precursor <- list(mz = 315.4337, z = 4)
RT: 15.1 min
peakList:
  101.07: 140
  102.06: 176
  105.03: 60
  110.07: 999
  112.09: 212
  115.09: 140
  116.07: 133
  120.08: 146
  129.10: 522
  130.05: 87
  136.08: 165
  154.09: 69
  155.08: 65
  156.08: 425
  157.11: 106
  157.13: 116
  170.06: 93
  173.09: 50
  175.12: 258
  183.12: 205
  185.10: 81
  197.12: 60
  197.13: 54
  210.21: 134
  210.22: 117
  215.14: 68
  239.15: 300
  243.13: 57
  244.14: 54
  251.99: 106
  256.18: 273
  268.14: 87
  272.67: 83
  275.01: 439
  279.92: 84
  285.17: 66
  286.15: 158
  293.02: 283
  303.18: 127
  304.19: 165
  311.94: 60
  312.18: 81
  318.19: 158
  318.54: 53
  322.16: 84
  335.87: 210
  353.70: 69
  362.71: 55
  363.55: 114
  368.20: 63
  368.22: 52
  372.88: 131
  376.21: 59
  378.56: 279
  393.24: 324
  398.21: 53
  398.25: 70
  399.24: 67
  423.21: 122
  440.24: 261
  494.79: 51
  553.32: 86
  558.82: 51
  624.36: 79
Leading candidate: VRHLEAIQRH (99%)
Modified residues: none | Chemical formula: C54H91N21O14 | Calculated monoisotopic mass: 1257.7054 Da | Backbone bonds with an ion: 7 of 9 | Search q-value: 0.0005 | Order not fixed by the main ion series: V1-R2, L4-E5
Explained peaks:
| m/z | ion |
|---|---|
| 101.07 | imm Q |
| 102.06 | imm E |
| 110.07 | imm H |
| 112.09 | imm R-NH3 |
| 156.08 | y1 |
| 197.12 | b3^2+ |
| 239.15 | b2-NH3 |
| 256.18 | b2 |
| 312.18 | y2 |
| 318.19 | b5^2+ |
| 353.70 | b6^2+ |
| 368.20 | y6-H2O^2+ |
| 376.21 | b3-NH3 |
| 393.24 | b3 |
| 398.25 | internal-IQR |
| 423.21 | y3-NH3 |
| 440.24 | y3 |
| 553.32 | y4 |
| 624.36 | y5 |

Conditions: Origin (species): Macrostomum lignano. The sample: strain: DV1; material: tail tissue; extract: deglycosylated. Digestion protease: Lys-N. Which instrument and fragmentation? Q Exactive and HCD.